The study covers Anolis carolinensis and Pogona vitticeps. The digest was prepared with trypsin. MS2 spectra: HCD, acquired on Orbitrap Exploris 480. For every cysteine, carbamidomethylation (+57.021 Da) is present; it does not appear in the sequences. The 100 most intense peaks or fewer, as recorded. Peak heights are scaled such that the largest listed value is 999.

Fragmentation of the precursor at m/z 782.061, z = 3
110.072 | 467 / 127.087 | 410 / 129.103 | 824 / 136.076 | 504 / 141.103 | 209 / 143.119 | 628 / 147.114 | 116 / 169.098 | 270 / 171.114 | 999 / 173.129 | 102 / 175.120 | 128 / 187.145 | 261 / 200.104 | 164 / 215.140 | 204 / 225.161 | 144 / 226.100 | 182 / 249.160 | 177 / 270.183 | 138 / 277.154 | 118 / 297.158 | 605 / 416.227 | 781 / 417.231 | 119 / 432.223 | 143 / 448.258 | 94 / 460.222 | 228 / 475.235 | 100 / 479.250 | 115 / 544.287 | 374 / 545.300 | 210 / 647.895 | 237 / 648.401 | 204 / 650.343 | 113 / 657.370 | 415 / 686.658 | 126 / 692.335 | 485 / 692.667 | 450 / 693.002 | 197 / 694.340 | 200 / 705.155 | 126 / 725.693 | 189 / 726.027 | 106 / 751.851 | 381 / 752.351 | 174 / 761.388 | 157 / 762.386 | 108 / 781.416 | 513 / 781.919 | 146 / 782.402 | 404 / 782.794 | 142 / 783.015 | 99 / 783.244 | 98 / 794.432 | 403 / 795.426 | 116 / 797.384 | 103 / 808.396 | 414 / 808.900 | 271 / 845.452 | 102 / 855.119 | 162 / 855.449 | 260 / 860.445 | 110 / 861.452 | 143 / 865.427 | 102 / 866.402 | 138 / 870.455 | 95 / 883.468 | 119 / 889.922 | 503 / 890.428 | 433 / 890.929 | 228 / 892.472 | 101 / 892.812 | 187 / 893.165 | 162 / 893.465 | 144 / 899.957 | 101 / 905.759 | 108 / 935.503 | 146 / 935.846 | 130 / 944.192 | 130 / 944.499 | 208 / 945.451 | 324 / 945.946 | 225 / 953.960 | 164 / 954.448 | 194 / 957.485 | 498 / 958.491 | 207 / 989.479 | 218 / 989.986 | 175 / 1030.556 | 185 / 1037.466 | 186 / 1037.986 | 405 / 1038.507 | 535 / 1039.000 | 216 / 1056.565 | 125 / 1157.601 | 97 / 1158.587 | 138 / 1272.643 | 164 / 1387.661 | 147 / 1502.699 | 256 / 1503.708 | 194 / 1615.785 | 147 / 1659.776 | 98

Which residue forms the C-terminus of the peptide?
Arginine, written R.

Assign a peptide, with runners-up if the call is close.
{"AVVPAQYLDDDTVYHLQPSGR": 0.99}

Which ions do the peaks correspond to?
[(175.120, "y1"), (416.227, "y4"), (544.287, "y5"), (657.370, "y6"), (794.432, "y7"), (957.485, "y8"), (479.250, "y8 2+"), (1056.565, "y9"), (1157.601, "y10"), (1272.643, "y11"), (694.340, "y12 2+"), (1502.699, "y13"), (751.851, "y13 2+"), (1615.785, "y14"), (808.396, "y14 2+"), (889.922, "y15 2+"), (953.960, "y16 2+"), (989.479, "y17 2+"), (1037.986, "y18 2+"), (692.335, "y18 3+"), (171.114, "b2"), (270.183, "b3"), (1387.661, "b13"), (200.104, "y4-NH3 2+"), (945.451, "y16-NH3 2+"), (143.119, "a2"), (141.103, "int PA-CO"), (169.098, "int PA"), (249.160, "int YL-CO"), (277.154, "int YL"), (297.158, "int PAQ"), (460.222, "int PAQY"), (110.072, "Imm-H"), (136.076, "Imm-Y"), (417.231, "y4 13C"), (692.667, "y18 3+ 13C"), (693.002, "y18 3+ 13C2"), (752.351, "y13 2+ 13C"), (808.900, "y14 2+ 13C"), (890.428, "y15 2+ 13C"), (890.929, "y15 2+ 13C2"), (945.946, "y16-NH3 2+ 13C"), (958.491, "y8 13C"), (989.986, "y17 2+ 13C"), (1503.708, "y13 13C")]